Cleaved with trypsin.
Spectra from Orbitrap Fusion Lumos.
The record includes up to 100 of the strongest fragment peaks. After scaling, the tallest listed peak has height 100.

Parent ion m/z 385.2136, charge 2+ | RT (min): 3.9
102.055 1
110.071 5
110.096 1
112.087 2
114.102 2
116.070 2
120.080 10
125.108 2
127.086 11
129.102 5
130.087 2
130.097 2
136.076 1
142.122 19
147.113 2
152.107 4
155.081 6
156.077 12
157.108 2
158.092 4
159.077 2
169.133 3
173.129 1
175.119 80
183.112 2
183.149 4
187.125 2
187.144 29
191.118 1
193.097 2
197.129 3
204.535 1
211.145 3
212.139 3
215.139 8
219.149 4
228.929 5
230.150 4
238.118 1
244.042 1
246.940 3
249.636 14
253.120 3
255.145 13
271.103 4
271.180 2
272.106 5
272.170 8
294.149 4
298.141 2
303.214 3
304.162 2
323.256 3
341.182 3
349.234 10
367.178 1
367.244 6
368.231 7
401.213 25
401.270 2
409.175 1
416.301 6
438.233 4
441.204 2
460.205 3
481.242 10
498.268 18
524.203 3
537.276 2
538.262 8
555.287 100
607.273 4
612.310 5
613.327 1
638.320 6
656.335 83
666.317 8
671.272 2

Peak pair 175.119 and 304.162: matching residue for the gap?
Between the peaks lies a gap of 129.043, matching glutamate (E), for which the residue mass is 129.043.

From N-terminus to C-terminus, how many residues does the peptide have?
7 residues in total.

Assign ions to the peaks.
imm(E) 102.06, imm(R-NH3) 112.09, internal GP-CO 127.09, internal GP 155.08, y1-H2O+ 157.11, y1-NH3+ 158.09, internal TG 159.08, y1+ 175.12, a2+ 187.14, b2-H2O+ 197.13, b2+ 215.14, y4++ 249.64, y2+ 304.16, y3+ 401.21, y4-NH3+ 481.24, y4+ 498.27, y5-H2O+ 537.28, y5-NH3+ 538.26, y5+ 555.29, y6-H2O+ 638.32, y6+ 656.34

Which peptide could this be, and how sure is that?
ITGPPER
Confidence: near certain